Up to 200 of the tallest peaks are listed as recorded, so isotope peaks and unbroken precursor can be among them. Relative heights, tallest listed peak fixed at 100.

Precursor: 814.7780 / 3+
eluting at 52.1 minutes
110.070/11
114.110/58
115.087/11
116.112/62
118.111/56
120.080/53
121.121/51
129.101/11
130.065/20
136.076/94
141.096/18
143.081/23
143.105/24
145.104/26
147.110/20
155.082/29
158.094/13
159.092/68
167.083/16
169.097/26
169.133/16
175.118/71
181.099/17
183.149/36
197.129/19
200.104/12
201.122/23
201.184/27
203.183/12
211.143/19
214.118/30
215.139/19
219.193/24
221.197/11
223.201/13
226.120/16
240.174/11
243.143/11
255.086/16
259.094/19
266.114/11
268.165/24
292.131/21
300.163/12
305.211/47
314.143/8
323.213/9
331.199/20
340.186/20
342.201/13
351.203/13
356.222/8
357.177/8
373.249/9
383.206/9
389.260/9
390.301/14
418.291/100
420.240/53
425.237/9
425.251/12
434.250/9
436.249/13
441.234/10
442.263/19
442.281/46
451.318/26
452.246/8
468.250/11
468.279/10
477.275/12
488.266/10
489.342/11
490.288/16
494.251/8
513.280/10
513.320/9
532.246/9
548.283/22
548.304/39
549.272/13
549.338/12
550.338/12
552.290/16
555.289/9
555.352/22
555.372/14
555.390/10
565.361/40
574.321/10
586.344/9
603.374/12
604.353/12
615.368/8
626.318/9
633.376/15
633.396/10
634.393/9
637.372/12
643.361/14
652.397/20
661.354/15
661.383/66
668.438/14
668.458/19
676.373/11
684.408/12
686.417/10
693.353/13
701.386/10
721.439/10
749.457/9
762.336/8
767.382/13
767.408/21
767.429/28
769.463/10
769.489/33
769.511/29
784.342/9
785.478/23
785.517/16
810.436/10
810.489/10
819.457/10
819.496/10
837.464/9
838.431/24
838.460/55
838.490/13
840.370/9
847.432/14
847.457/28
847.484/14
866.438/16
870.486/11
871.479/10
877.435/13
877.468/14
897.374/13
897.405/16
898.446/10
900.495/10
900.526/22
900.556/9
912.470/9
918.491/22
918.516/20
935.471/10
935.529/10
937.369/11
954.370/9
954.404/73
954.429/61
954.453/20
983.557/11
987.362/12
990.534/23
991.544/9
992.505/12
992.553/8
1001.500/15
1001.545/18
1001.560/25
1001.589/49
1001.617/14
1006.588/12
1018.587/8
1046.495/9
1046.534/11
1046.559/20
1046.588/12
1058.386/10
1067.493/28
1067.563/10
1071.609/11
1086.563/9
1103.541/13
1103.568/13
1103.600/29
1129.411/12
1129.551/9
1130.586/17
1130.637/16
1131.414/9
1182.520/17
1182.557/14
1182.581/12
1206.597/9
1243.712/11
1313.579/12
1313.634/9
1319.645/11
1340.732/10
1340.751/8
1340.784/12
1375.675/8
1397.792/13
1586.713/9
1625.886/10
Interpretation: [iTRAQ8plex]-NGALWAQGPLETMTLLPVAR, 90%
PTMs: an iTRAQ 8-plex tag on the N-terminus | Elemental formula: C103[13C]7H180N29[15N]O30S | Monoisotopic mass: 2441.3408 Da | Mass error: -11.7 ppm | Intensity explained: 20% | Bond coverage: 11 of 19 | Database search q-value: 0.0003 | Protein: Sialic acid binding Ig like lectin 1 (SIGLEC1, A0ABI7YHE5) | Species: Felis catus
Ions assigned: 175.118 y1 | 442.281 y4 | 555.352 y5 | 668.438 y6 | 769.489 y7 | 900.526 y8 | 1001.589 y9 | 1130.637 y10 | 1243.712 y11 | 1340.784 y12 | 1397.792 y13 | 158.094 y1-NH3 | 425.251 y4-NH3 | 442.263 y8-NH3++ | 983.557 y9-H2O | 643.361 b4-NH3 | 900.495 b6-NH3 | 159.092 immonium W | 305.211 whole tag | 114.110 reporter | 116.112 reporter | 118.111 reporter | 121.121 reporter

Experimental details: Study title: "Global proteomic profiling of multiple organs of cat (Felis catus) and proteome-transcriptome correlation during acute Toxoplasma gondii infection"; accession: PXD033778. Taxonomy: Felis catus. Conditions of this sample: time: 7 days post-infection. Proteins were proteolysed with trypsin. These spectra were measured on TripleTOF 5600.